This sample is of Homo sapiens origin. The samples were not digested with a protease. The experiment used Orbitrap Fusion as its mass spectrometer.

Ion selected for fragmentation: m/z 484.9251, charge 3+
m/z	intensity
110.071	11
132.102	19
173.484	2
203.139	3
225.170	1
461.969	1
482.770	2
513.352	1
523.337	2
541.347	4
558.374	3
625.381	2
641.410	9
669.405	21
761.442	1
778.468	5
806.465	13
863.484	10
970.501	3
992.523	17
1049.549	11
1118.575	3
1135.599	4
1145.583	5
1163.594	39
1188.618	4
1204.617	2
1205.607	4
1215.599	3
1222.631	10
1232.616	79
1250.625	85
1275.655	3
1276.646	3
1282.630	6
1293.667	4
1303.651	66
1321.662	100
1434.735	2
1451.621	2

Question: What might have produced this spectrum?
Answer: RLLGTQHGEGNSAL, probability 0.99

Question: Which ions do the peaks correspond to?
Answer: 110.071 imm. H; 132.102 y(1); 203.139 y(2); 513.352 a(5); 523.337 b(5)-H2O; 541.347 b(5); 641.410 a(6); 669.405 b(6); 778.468 a(7); 806.465 b(7); 863.484 b(8); 992.523 b(9); 1049.549 b(10); 1135.599 a(11); 1145.583 b(11)-H2O; 1163.594 b(11); 1222.631 a(12); 1232.616 b(12)-H2O; 1250.625 b(12); 1293.667 a(13); 1303.651 b(13)-H2O; 1321.662 b(13)

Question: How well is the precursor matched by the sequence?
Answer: The calculated m/z comes out at 484.9233, for an error of +3.7 ppm.